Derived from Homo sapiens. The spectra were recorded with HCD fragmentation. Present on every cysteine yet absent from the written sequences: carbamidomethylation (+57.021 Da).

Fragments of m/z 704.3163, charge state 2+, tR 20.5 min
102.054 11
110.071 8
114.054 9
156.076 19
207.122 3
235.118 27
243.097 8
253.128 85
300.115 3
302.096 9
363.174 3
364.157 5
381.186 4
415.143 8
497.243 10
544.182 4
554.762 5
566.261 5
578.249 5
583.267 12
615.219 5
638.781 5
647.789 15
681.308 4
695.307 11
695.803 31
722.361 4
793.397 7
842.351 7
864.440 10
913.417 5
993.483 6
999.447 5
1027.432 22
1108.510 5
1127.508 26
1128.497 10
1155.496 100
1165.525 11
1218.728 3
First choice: [Acetyl]-AEGDEAARGQQPH, firm
Modifications: acetylation on the N-terminus
Monoisotopic mass: 1406.6175 Da
Cleavages seen: 11 of 12
From protein: Atlastin-2 (ATL2, Q8NHH9)
Protein positions: 2-14
Taxon: Homo sapiens
Stretches of unproven order: G9-Q10
Ion assignments: 1155.496 -> b11 | 253.128 -> y2 | 695.803 -> parent-NH3++ | 235.118 -> y2-H2O | 1027.432 -> b10 | 156.076 -> y1 | 647.789 -> y12++ | 583.267 -> y11++ | 695.307 -> parent-H2O++ | 1165.525 -> y11 | 102.054 -> imm E | 864.440 -> y8 | 497.243 -> y9++ | 114.054 -> b1 | 302.096 -> int(EGD) | 110.071 -> imm H | 243.097 -> b2 | 415.143 -> b4 | 793.397 -> y7 | 842.351 -> b8 | 993.483 -> y9 | 615.219 -> b6 | 364.157 -> y3-NH3 | 566.261 -> y5 | 999.447 -> a10 | 554.762 -> y10++ | 578.249 -> b11++ | 638.781 -> y12-H2O++ | 1108.510 -> y10 | 722.361 -> y6 | 544.182 -> b5 | 381.186 -> y3 | 300.115 -> b3 | 363.174 -> y3-H2O